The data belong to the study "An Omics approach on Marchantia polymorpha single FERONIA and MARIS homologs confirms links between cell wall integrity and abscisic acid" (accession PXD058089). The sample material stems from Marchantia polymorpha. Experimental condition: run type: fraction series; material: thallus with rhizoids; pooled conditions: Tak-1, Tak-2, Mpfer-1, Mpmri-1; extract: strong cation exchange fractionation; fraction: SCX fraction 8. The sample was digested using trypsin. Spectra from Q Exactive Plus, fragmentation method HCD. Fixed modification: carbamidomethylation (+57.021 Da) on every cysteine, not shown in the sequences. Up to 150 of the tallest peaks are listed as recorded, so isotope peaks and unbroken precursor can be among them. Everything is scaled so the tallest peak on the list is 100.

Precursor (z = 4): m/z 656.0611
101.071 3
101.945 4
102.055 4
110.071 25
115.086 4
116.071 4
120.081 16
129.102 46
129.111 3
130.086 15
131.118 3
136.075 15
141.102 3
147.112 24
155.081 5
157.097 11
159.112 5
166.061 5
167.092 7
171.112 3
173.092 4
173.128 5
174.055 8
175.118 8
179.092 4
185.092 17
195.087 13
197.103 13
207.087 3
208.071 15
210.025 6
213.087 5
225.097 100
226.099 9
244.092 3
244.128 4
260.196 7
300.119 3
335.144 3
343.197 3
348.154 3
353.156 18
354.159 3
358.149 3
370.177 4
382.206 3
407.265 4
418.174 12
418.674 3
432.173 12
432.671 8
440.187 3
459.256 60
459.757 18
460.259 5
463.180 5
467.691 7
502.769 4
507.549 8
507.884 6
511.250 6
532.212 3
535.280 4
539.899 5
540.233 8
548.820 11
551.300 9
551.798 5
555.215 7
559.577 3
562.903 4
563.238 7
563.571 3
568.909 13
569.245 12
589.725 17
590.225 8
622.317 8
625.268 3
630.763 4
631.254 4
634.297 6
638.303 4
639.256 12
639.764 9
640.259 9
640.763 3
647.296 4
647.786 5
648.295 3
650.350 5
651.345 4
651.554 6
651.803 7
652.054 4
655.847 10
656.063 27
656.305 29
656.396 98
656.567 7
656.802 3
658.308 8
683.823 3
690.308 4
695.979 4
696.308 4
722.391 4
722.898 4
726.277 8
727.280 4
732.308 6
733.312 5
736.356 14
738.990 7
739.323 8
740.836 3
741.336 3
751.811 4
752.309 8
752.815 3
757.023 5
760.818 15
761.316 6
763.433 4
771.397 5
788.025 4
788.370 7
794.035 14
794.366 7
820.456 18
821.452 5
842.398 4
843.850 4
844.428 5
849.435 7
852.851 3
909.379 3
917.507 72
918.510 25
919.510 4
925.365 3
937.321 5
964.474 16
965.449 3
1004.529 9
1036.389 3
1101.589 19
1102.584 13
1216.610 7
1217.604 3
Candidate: SHQSN[Deamidated]GNHAEDVKDPSPGLNEFLK
Probability: 95%
PTMs: deamidation on N5 | Chemical formula: C111H169N33O41 | Calculated monoisotopic mass: 2620.2154 Da | Share of listed intensity explained: 64% | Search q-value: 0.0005 | From protein: Thioredoxin domain-containing protein (AXG93_17s1020, A0A176VHX6) | Protein positions: 138-161 | Organism: Marchantia polymorpha | Order not shown by the fragments: G6-N7
Identified fragments: {"101.071": "Q immonium", "102.055": "E immonium", "110.071": "H immonium", "120.081": "F immonium", "129.102": "y1-H2O", "130.086": "y1-NH3", "147.112": "y1", "155.081": "int PG", "157.097": "int PS-CO", "171.112": "int GL", "185.092": "int PS", "197.103": "a2", "207.087": "b2-H2O", "213.087": "int DP", "225.097": "b2", "226.099": "b2 iso1", "244.092": "int NE", "244.128": "int KD", "260.196": "y2", "300.119": "int DPS", "335.144": "b3-H2O", "343.197": "int DVK", "353.156": "b3", "354.159": "b3 iso1", "382.206": "int PGLN", "407.265": "y3", "432.173": "b8^2", "432.671": "b8^2 iso1", "440.187": "b4", "459.256": "y8^2", "459.757": "y8^2 iso1", "460.259": "y8^2 iso2", "467.691": "b9^2", "502.769": "y9^2", "507.549": "b14^3", "507.884": "b14^3 iso1", "511.250": "int PGLNE", "532.212": "b10^2", "539.899": "b15^3", "540.233": "b15^3 iso1", "551.300": "y10^2", "551.798": "y10^2 iso1", "555.215": "b5", "568.909": "b16^3", "569.245": "b16^3 iso1", "589.725": "b11^2", "590.225": "b11^2 iso1", "634.297": "y23^4", "639.256": "b12^2", "650.350": "y5", "651.554": "p-H2O^4", "651.803": "p-NH3^4", "652.054": "p-NH3^4 iso1", "656.063": "p^4", "695.979": "b20^3", "696.308": "b20^3 iso1", "722.391": "y13^2", "722.898": "y13^2 iso1", "726.277": "b7", "727.280": "b7 iso1", "738.990": "b21^3", "739.323": "b21^3 iso1", "751.811": "b14-H2O^2", "752.309": "b14-NH3^2", "752.815": "b14-NH3^2 iso1", "757.023": "y21^3", "760.818": "b14^2", "761.316": "b14^2 iso1", "763.433": "y6", "771.397": "y14-NH3^2", "820.456": "y7", "821.452": "y7 iso1", "843.850": "b16-H2O^2", "844.428": "y15^2", "917.507": "y8", "918.510": "y8 iso1", "919.510": "y8 iso2", "1004.529": "y9", "1101.589": "y10", "1102.584": "y10 iso1", "1216.610": "y11", "1217.604": "y11 iso1"}